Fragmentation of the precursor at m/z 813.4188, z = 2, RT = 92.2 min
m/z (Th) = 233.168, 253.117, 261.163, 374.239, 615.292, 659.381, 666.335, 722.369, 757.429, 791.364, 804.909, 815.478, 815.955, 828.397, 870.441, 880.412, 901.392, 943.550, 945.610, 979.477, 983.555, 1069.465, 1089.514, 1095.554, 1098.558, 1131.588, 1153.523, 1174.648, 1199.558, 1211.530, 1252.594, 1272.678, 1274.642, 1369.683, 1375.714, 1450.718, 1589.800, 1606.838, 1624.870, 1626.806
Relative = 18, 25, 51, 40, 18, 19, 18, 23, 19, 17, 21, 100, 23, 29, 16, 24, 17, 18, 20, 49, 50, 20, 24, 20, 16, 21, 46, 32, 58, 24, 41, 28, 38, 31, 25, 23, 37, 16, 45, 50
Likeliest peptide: LFIVDARPAM(+15.99)AATSF (99%)
PTMs: oxidation on M10 | Elemental formula: C74H116N18O21S | Error: -3.2 ppm | Share of listed intensity explained: 38% | Species: Homo sapiens | Neutral mass: 1624.823 Da | Residues whose order the peaks leave open: L1-F2, D5-A6, P8-A9, M10-A12, S14-F15
Peaks accounted for: 233.17: a2, 253.12: y2, 261.16: b2, 374.24: b3, 659.38: b6, 722.37: b14-NH3++, 804.91: precursor-NH3++, 815.48: b7, 983.56: b9, 1153.52: y11, 1252.59: y12, 1272.68: b12

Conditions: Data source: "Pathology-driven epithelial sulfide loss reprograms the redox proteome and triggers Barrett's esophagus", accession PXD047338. The sample analysed here came from Homo sapiens. Sample conditions: material: esophageal biopsy. Cleaved with trypsin. Data acquired on timsTOF Pro 2.